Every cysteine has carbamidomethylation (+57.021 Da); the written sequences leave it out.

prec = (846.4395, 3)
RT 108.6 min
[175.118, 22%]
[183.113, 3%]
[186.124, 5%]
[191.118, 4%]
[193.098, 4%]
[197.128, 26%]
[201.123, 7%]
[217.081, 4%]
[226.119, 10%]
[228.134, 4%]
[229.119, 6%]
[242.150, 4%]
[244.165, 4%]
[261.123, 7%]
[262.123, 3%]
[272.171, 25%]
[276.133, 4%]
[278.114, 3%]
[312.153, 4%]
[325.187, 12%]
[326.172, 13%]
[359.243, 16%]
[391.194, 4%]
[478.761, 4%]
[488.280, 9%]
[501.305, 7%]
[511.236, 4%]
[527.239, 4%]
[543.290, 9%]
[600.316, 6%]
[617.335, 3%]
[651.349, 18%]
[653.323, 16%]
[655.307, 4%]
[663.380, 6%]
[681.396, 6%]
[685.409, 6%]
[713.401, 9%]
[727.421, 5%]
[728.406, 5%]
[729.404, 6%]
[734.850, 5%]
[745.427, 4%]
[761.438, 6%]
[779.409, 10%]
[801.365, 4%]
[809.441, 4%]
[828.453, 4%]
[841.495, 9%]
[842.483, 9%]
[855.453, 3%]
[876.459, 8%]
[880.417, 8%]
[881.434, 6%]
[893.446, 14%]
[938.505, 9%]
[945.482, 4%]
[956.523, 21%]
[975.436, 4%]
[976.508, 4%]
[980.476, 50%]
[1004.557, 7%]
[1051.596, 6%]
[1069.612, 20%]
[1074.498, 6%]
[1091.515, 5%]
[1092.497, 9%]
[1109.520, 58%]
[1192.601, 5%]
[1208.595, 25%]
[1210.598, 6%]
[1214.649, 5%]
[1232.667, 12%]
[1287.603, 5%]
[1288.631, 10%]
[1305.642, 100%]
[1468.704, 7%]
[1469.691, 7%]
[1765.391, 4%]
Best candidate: EVKPQVFAGLYPVESNQYEALR
Posterior probability: 99%
Also possible: -
Molecular formula: C116H177N29O35; Monoisotopic mass: 2536.2962 Da; Matched intensity: 72%; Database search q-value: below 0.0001; Source protein: Elongation factor 4 (lepA, Q1LKM8); Measured neutral mass: 2536.297 Da; Residues whose order the peaks leave open: E1-V2, K3-V6, A8-G9, A20-L21
Explained peaks: 1305.642 y11, 1109.520 y9, 980.476 y8, 197.128 internal PV, 1208.595 y10, 175.118 y1, 956.523 b9, 1069.612 b10, 651.349 y5, 653.323 y11^2, 359.243 y3, 893.446 y7, 326.172 y5^2, 325.187 internal PQV, 1232.667 b11, 226.119 internal PQ, 779.409 y6, 1288.631 y11-NH3, 938.505 b9-H2O, 488.280 y4, 1092.497 y9-NH3, 543.290 internal PQVFA, 261.123 internal YP, 201.123 a2, 1468.704 y12, 1051.596 b10-H2O, 600.316 internal PQVFAG, 681.396 b6, 229.119 b2, 663.380 b6-H2O, 1091.515 y9-H2O, 734.850 y12^2, 1214.649 b11-H2O, 828.453 b7, 242.150 internal AGL, 217.081 internal ES, 478.761 b9^2, 276.133 internal FAG, 228.134 internal QV, 655.307 internal PVESNQ

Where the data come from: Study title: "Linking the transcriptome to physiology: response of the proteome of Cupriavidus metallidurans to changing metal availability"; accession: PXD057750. The biological material was derived from Cupriavidus metallidurans CH34. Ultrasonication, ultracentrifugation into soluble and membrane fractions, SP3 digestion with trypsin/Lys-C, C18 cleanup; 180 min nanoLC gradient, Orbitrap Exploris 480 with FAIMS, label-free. Conditions of this sample: medium: Tris-buffered mineral salt medium with sodium gluconate. Digestion was done with trypsin. Setup: Orbitrap Exploris 480, HCD.